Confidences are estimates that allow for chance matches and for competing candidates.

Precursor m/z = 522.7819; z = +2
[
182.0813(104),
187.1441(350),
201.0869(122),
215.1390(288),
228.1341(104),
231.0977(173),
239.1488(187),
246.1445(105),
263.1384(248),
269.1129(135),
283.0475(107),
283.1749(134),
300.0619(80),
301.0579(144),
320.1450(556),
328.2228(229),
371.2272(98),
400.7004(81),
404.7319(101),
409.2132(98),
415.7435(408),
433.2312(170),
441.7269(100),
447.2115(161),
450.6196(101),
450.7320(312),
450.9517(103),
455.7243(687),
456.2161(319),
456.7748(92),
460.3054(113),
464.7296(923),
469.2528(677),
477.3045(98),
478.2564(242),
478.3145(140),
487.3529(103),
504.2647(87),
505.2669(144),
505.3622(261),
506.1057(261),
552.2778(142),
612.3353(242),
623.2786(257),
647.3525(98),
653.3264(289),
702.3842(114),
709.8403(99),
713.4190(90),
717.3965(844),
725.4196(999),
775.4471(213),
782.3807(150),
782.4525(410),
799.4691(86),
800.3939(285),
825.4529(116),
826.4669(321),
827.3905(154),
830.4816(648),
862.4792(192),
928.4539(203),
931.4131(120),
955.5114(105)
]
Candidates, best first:
1. VGVGVAELTEA (confidence 0.65)
2. LLQQELTEA (confidence 0.20)
Annotated peaks (top candidate):
ion	m/z
y3	320.15
y4	433.23
b7	612.34
b8	725.42
b9	826.47
b10	955.51
y2-18	201.09

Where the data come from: Source organism: Homo sapiens. Sample details: material: CD34-enriched hematopoietic progenitor cells from mobilized blood; clinical group: benign (no hematological malignancy); extract: HLA class I peptides (W6/32 immunoaffinity); method: nano-LC-MS/MS, Orbitrap Fusion Lumos, CID, positive. Enzyme: none (no digestion step). Note that fragmentation was by CID.